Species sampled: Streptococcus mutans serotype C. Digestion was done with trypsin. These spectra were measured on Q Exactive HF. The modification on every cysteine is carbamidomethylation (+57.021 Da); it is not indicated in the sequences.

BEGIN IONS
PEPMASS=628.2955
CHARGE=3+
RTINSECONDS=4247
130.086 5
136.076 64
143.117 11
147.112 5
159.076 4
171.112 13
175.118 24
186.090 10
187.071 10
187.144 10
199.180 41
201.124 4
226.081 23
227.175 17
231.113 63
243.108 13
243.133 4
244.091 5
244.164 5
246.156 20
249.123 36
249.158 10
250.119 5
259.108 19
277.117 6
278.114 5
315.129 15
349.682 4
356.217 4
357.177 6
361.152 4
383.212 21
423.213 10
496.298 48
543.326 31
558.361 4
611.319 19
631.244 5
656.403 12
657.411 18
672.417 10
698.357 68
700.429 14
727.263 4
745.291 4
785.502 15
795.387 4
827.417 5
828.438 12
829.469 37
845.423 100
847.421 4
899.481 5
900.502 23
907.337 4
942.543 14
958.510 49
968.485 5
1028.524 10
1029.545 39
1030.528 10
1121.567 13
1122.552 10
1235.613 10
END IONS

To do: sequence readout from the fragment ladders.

Precursor: m/z 628.2955; charge: 3+; neutral mass: 1881.865 Da.

Beginning at water plus a proton (19.018), read the y ions from the C-terminus:
y1 175.118: +156.100 = R
y2 246.156: +71.038 = A
y3 383.212: +137.056 = H
y4 496.298: +113.086 = L/I
y5 611.319: +115.021 = D
y6 698.357: +87.038 = S
y7 845.423: +147.066 = F
y8 958.510: +113.087 = L/I
y9 1121.567: +163.057 = Y
y10 1235.613: +114.046 = N
Subtract the last y ion from the whole peptide (MH+): 647.26 = an open gap

Together the steps give <647.26>NYLFSDLHAR, with each open stretch written as its mass. I and L are not distinguished.

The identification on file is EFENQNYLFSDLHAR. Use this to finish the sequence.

- EFENQ: calculated 647.255, observed 647.26
Its calculated mass is 1881.865 Da, and the precursor gives 1881.865.

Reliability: very strong
Annotated peaks: 175.118 = y1 +R | 246.156 = y2 +A | 383.212 = y3 +H | 496.298 = y4 +L | 611.319 = y5 +D | 698.357 = y6 +S | 349.682 = y6^2 | 845.423 = y7 +F | 423.213 = y7^2 | 958.510 = y8 +L | 1121.567 = y9 +Y | 1235.613 = y10 +N | 277.117 = b2 +EF | 827.417 = y7-H2O | 259.108 = b2-H2O | 631.244 = b5-NH3 | 249.123 = a2 | 226.081 = internal-EN-H2O | 243.108 = internal-NQ | 244.091 = internal-EN | 250.119 = internal-NY-CO | 278.114 = internal-NY | 136.076 = imm(Y)
Looks chimeric with: GEQLEAAINALK [z=2] - 147.112 = y1 | 187.071 = b2 | 315.129 = b3 | 558.361 = y5 | 700.429 = y7 | 829.469 = y8